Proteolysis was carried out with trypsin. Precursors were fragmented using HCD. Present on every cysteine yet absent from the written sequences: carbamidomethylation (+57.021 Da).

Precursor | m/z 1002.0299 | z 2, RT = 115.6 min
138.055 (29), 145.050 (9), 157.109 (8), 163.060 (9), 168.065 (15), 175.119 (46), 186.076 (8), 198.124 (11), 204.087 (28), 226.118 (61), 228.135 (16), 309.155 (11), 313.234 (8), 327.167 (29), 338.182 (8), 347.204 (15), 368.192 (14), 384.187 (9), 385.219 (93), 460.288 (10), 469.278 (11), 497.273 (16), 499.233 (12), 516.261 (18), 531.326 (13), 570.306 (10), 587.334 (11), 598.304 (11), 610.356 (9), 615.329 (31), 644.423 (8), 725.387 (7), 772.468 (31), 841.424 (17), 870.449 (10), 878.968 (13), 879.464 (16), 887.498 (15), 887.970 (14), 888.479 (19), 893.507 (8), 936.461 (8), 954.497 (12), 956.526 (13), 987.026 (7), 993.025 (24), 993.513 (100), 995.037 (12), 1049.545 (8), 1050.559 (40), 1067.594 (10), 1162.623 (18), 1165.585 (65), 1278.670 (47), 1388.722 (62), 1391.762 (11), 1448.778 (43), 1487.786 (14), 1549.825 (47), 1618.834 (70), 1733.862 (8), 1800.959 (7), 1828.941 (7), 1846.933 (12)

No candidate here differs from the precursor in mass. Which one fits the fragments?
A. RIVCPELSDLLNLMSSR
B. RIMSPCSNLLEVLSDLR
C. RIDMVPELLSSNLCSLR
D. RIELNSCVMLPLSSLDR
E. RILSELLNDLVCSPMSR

The answer is RIDMVPELLSSNLCSLR, option C.

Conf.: very strong, 99%
Peak assignments:
ion	m/z
prec-NH3(2+)	993.513
b(3)	385.219
y(14)	1618.834
y(12)	1388.722
y(1)	175.119
b(9)-NH3	1050.559
b(5)	615.329
prec-H2O(2+)	993.025
b(4)	516.261
y(10)	1162.623
b(7)	841.424
int. NL	228.135
b(3)-NH3	368.192
y(13)	1487.786
b(4)-NH3	499.233
y(16)	1846.933
b(8)	954.497
a(5)	587.334
b(5)-NH3	598.304
b(9)	1067.594
y(8)	936.461
y(1)-H2O	157.109
y(15)	1733.862
y(9)	1049.545
b(16)	1828.941